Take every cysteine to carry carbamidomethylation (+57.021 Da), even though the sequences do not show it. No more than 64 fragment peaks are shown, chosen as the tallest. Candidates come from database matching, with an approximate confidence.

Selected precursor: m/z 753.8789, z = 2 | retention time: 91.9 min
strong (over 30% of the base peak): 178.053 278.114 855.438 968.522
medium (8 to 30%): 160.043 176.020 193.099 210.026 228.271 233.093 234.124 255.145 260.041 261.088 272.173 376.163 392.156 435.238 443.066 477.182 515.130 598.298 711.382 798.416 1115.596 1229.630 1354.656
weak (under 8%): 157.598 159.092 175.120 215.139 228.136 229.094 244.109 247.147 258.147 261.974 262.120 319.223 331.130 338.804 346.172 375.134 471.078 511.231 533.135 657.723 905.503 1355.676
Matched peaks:
y1: 175.120
internal-NN: 229.094
internal-NF-CO: 234.124
y2-NH3: 255.145
internal-LGS: 258.147
b2-NH3: 261.088
internal-NF: 262.120
y2: 272.173
b2: 278.114
b3-NH3: 375.134
internal-NNF: 376.163
b3: 392.156
y3: 435.238
y4: 598.298
y5: 711.382
y6: 798.416
y7: 855.438
y8: 968.522
y9: 1115.596
y10: 1229.630
Call: YNNFLGSIYYPR (90%)
Modified residues: none; Elemental formula: C72H99N17O19; Monoisotopic mass: 1505.7303 Da; Measured neutral mass: 1505.743 Da; Residues the ladder does not order: Y1-N2

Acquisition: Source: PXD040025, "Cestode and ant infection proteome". The sample analysed here came from Temnothorax nylanderi. The study asks how the cestode Anomotaenia brevis changes its ant intermediate host Temnothorax nylanderi, which lives longer and changes behaviour and colour when infected. Haemolymph proteomes of infected ants and uninfected ants were compared to find parasite-secreted proteins and shifts in host proteins. Peptides were generated by digestion with trypsin. Fragmentation: HCD; instrument: Q Exactive HF.